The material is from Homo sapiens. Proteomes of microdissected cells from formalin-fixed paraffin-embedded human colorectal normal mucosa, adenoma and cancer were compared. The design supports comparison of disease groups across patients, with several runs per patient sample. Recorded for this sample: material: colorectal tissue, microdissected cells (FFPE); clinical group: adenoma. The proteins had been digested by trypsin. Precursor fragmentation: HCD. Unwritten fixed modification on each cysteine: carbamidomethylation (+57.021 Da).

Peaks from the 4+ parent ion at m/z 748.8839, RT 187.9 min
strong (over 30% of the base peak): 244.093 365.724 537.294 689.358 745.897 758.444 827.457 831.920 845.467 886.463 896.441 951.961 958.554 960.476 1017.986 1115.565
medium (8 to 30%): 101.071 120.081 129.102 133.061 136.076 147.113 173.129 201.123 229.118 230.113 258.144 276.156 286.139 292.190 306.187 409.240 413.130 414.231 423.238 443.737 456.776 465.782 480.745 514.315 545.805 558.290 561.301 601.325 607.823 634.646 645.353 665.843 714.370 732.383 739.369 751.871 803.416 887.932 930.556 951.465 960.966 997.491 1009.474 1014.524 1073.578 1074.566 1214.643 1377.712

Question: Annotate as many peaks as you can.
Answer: y1 +K = 147.11, y2 +E = 276.16, y4 +RE = 561.30, y7 +PLD = 886.46, y7^2 = 443.74, y8 +Q = 1014.52, y9 +T = 1115.57, y9^2 = 558.29, y10 +V = 1214.64, y10^2 = 607.82, y11 +Y = 1377.71, y11^2 = 689.36, y12^2 +I = 745.90, y13^2 +D = 803.42, y14^2 +G = 831.92, y15^2 +E = 896.44, y16^2 +Q = 960.48, y17^2 +D = 1017.99, b4 = 514.32, b5^2 +P = 306.19, b6 +F = 758.44, b7 +S = 845.47, b7^2 = 423.24, b8 +I = 958.55, b9 +D = 1073.58, b9^2 = 537.29, b10^2 +Q = 601.33, b11^2 +E = 665.84, b13^2 +GD = 751.87, y1-H2O = 129.10, y2-H2O = 258.14, y8-NH3 = 997.49, y15-NH3^2 = 887.93, y16-H2O^2 = 951.47, y16-NH3^2 = 951.96, y17-NH3^2 = 1009.47, b7-H2O = 827.46, b7-H2O^2 = 414.23, a8 = 930.56, int(SI-CO) = 173.13, int(SI) = 201.12, int(ID) = 229.12, int(TQ) = 230.11, int(DQ) = 244.09, int(GDI) = 286.14, int(PRFPF) = 645.35, int(PRFPFS) = 732.38, immonium Q = 101.07, immonium F = 120.08, immonium Y = 136.08

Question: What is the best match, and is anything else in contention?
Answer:
  LPRFPFSIDQEGDIYVTQPLDREEK (almost certain, 99%)

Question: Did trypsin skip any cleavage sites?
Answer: The missed-cleavage count is 2, with no cut after R3 and R22.

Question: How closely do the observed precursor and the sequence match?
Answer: Error in ppm: +2.9 (calculated m/z 748.8817).

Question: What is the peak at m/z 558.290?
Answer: m/z 558.290 is assigned as y9^2, that is, the last 9 residues (TQPLDREEK), charge 2+.